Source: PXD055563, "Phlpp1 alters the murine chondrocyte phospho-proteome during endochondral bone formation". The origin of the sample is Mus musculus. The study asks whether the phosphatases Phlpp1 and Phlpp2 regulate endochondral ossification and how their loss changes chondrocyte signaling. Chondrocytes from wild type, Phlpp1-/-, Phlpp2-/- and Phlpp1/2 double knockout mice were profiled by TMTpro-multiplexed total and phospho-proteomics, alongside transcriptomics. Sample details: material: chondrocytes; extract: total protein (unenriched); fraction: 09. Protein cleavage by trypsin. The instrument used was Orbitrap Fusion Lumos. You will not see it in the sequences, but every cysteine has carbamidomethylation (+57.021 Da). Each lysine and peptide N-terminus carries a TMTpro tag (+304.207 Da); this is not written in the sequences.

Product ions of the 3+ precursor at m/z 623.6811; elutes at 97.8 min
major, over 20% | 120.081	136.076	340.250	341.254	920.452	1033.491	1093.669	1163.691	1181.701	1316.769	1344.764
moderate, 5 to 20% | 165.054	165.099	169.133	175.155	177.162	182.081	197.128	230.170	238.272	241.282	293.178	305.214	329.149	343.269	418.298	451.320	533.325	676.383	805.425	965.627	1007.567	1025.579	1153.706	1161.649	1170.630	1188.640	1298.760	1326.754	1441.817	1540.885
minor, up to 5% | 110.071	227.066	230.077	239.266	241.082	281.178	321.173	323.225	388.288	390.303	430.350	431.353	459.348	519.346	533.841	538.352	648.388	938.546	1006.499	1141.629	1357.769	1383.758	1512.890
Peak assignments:
- 182.08: y1 +Y
- 329.15: y2 +F
- 418.30: b1 +L
- 533.33: b2 +D
- 965.63: b3 +K
- 1181.70: b5 +ES
- 1344.76: b6 +Y
- 1441.82: b7 +P
- 1540.89: b8 +V
- 1163.69: b5-H2O
- 1326.75: b6-H2O
- 390.30: a1
- 1153.71: a5
- 1316.77: a6
- 1512.89: a8
- 120.08: imm. F
- 136.08: imm. Y
- 305.21: cleaved tag
Peptide: LDKESYPVFY
Chance of being right: 0.99
Mods: only the fixed ones | Calculated mass: 1868.0217 Da | Error: -0.1 ppm | Intensity explained: 44% | Organism: Mus musculus | Measured neutral mass: 1868.021 Da